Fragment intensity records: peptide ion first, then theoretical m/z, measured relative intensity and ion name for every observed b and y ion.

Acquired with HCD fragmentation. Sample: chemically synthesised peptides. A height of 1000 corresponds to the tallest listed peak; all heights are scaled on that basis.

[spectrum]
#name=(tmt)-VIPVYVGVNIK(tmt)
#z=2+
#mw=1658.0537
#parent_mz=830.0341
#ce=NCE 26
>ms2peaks
329.239 ... 500 [b1]
376.276 ... 143 [y1]
442.323 ... 1000 [b2]
489.360 ... 71 [y2]
603.403 ... 143 [y3]
609.376 ... 36 [y9^2]
638.444 ... 107 [b4]
665.918 ... 36 [y10^2]
759.493 ... 214 [y5]
801.507 ... 107 [b5]

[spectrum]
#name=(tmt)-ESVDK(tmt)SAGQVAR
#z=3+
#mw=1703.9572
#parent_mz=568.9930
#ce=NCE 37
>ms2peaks
175.119 ... 470 [y1]
246.156 ... 40 [y2]
345.224 ... 30 [y3]
359.213 ... 160 [b1]
446.245 ... 120 [b2]
473.283 ... 20 [y4]
509.303 ... 120 [b5^2]
523.319 ... 680 [y8^2]
530.305 ... 60 [y5]
545.313 ... 70 [b3]
552.819 ... 170 [b6^2]
580.833 ... 90 [y9^2]
588.337 ... 230 [b7^2]
601.342 ... 90 [y6]
616.848 ... 270 [b8^2]
630.367 ... 80 [y10^2]
660.340 ... 450 [b4]
673.883 ... 340 [y11^2]
680.877 ... 1000 [b9^2]
688.374 ... 130 [y7]
730.411 ... 340 [b10^2]
765.930 ... 490 [b11^2]
1104.630 ... 20 [b6]

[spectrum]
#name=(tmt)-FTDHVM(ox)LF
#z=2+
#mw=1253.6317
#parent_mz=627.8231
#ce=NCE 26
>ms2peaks
166.086 ... 20 [y1]
279.170 ... 30 [y2]
365.690 ... 150 [b4^2]
415.224 ... 180 [b5^2]
426.206 ... 110 [y3]
488.742 ... 1000 [b6^2]
525.274 ... 20 [y4]
545.284 ... 430 [b7^2]
593.313 ... 110 [b3]
662.333 ... 20 [y5]
730.372 ... 210 [b4]
829.441 ... 230 [b5]
976.476 ... 10 [b6]

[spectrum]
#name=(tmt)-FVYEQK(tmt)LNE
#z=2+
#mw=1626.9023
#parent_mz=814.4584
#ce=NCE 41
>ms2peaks
377.239 ... 1000 [b1]
476.307 ... 680 [b2]
627.368 ... 130 [b6^2]
639.370 ... 350 [b3]
732.445 ... 220 [y4]
768.413 ... 450 [b4]
860.504 ... 160 [y5]
896.472 ... 360 [b5]
989.547 ... 140 [y6]
1152.610 ... 150 [y7]
1251.678 ... 90 [y8]

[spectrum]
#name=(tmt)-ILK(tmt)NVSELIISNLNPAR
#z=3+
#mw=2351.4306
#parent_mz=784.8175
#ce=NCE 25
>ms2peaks
678.437 ... 333 [b8^2]
734.979 ... 1000 [b9^2]
791.521 ... 667 [b10^2]
884.495 ... 333 [y8]
1005.599 ... 333 [y16^2]

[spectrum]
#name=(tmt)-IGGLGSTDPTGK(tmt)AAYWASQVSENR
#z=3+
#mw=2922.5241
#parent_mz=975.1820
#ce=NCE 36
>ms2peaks
175.119 ... 57 [y1]
289.162 ... 100 [y2]
343.254 ... 100 [b1]
400.276 ... 43 [b2]
457.297 ... 43 [b3]
505.237 ... 43 [y4]
570.381 ... 57 [b4]
604.305 ... 29 [y5]
627.403 ... 29 [b5]
714.435 ... 29 [b6]
732.363 ... 14 [y6]
771.948 ... 86 [b12^2]
807.467 ... 71 [b13^2]
815.482 ... 29 [b7]
819.396 ... 57 [y7]
842.985 ... 86 [b14^2]
869.957 ... 29 [y13^2]
890.433 ... 71 [y8]
898.468 ... 71 [y14^2]
924.517 ... 100 [b15^2]
930.509 ... 628 [b8]
948.992 ... 14 [y15^2]
997.518 ... 1000 [y16^2]
1017.557 ... 43 [b16^2]
1053.075 ... 57 [b17^2]
1055.032 ... 14 [y17^2]
1076.512 ... 86 [y9]
1096.591 ... 29 [b18^2]
1105.556 ... 29 [y18^2]
1128.610 ... 14 [b10]
1160.620 ... 29 [b19^2]
1177.582 ... 43 [y20^2]
1210.155 ... 14 [b20^2]
1239.575 ... 71 [y10]
1262.635 ... 29 [y22^2]
1291.146 ... 100 [y23^2]
1310.612 ... 71 [y11]
1318.192 ... 14 [b22^2]
1375.214 ... 29 [b23^2]
1381.650 ... 71 [y12]

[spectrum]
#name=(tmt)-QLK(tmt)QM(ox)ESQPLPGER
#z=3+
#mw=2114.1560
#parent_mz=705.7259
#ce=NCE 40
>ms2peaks
175.119 ... 990 [y1]
304.162 ... 50 [y2]
358.229 ... 690 [b1]
361.183 ... 70 [y3]
414.789 ... 400 [b3^2]
458.236 ... 980 [y4]
471.313 ... 260 [b2]
478.818 ... 470 [b4^2]
552.336 ... 50 [b5^2]
616.857 ... 80 [b6^2]
660.373 ... 90 [b7^2]
668.373 ... 1000 [y6]
724.403 ... 240 [b8^2]
796.431 ... 170 [y7]
828.571 ... 60 [b3]
883.463 ... 480 [y8]
906.508 ... 70 [b12^2]
956.629 ... 50 [b4]
1012.506 ... 280 [y9]

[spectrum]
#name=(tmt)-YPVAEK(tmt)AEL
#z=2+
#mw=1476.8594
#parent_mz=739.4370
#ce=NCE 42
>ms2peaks
393.234 ... 1000 [b1]
490.286 ... 120 [b2]
573.850 ... 70 [b6^2]
589.355 ... 160 [b3]
609.368 ... 30 [b7^2]
660.392 ... 130 [b4]
673.890 ... 40 [b8^2]
689.440 ... 230 [y4]
789.434 ... 120 [b5]
818.482 ... 140 [y5]
889.519 ... 270 [y6]
988.588 ... 90 [y7]
1085.640 ... 430 [y8]

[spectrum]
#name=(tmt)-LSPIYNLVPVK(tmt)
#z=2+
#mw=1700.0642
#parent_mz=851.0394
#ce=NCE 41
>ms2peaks
343.254 ... 510 [b1]
376.276 ... 570 [y1]
430.286 ... 530 [b2]
475.344 ... 90 [y2]
527.339 ... 40 [b3]
572.397 ... 1000 [y3]
640.423 ... 260 [b4]
671.465 ... 110 [y4]
784.549 ... 20 [y5]
803.486 ... 150 [b5]
898.592 ... 10 [y6]
917.529 ... 340 [b6]
1030.613 ... 130 [b7]
1061.656 ... 10 [y7]
1129.682 ... 40 [b8]

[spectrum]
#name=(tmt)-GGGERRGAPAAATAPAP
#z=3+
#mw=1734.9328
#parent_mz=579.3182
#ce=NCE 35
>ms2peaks
116.071 ... 740 [y1]
187.108 ... 100 [y2]
284.160 ... 250 [y3]
355.198 ... 20 [y4]
421.743 ... 20 [b6^2]
450.254 ... 20 [b7^2]
485.773 ... 10 [b8^2]
530.277 ... 80 [b4]
569.818 ... 30 [b10^2]
603.839 ... 10 [y13^2]
605.336 ... 100 [b11^2]
640.855 ... 180 [b12^2]
669.357 ... 270 [y8]
686.378 ... 10 [b5]
691.379 ... 500 [b13^2]
696.871 ... 30 [y15^2]
726.897 ... 1000 [b14^2]
775.423 ... 160 [b15^2]
810.942 ... 460 [b16^2]

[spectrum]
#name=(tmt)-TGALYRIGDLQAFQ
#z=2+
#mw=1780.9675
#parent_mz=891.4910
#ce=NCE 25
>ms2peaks
147.076 ... 120 [y1]
294.145 ... 170 [y2]
331.218 ... 110 [b1]
365.182 ... 60 [y3]
388.239 ... 30 [b2]
459.276 ... 60 [b3]
493.241 ... 40 [y4]
572.361 ... 70 [b4]
588.832 ... 790 [b9^2]
606.325 ... 130 [y5]
645.374 ... 50 [b10^2]
709.404 ... 240 [b11^2]
735.424 ... 50 [b5]
744.922 ... 410 [b12^2]
778.373 ... 20 [y7]
818.456 ... 1000 [b13^2]
1004.609 ... 30 [b7]
1047.558 ... 40 [y9]
1176.657 ... 150 [b9]
1210.621 ... 50 [y10]
1289.741 ... 30 [b10]
1323.706 ... 30 [y11]
1417.800 ... 40 [b11]
1451.764 ... 60 [y13]
1488.837 ... 30 [b12]
1635.906 ... 20 [b13]